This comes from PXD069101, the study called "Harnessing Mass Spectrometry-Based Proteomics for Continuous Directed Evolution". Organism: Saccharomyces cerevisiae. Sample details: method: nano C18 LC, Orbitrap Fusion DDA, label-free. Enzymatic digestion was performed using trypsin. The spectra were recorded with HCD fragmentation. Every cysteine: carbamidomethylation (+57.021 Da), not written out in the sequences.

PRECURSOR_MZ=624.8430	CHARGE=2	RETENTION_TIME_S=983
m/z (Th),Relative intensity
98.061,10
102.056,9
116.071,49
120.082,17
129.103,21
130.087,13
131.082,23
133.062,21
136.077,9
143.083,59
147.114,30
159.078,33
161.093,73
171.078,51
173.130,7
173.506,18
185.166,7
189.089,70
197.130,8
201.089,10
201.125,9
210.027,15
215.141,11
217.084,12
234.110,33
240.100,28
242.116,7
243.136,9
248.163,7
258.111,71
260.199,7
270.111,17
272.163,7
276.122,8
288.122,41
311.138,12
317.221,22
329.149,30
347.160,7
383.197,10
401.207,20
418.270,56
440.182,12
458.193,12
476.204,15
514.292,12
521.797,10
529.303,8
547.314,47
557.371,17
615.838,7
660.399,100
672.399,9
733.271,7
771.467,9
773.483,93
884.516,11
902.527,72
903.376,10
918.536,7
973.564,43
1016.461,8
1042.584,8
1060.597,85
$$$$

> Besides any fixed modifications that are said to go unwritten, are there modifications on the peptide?
None to report.

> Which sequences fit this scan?
STSAEILETGIK
Reliability: 0.99

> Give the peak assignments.
ion	m/z
y1	147.114
y2	260.199
y3	317.221
y4	418.270
y5	547.314
y6	660.399
y7	773.483
y8	902.527
y9	973.564
y10	1060.597
b2	189.089
b3	276.122
b4	347.160
b5	476.204
y1-H2O	129.103
y1-NH3	130.087
y5-H2O	529.303
y8-H2O	884.516
y10-H2O	1042.584
y10-H2O++	521.797
b2-H2O	171.078
b3-H2O	258.111
b4-H2O	329.149
b5-H2O	458.193
a2	161.093
p-H2O++	615.838
internal-SA-CO	131.082
internal-SA	159.078
internal-AE	201.089
internal-EI-CO	215.141
internal-EI	243.136
internal-SAE-H2O	270.111
internal-TGI	272.163
internal-SAE	288.122
internal-SAEI	401.207
imm E	102.056

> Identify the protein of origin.
ATP synthase subunit beta, mitochondrial (ATP2, P00830), residues 161 to 172.

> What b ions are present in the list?
b2, b3, b4 and b5.

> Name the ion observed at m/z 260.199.
The ion y2 accounts for m/z 260.199: the last 2 residues (IK), charge 1+.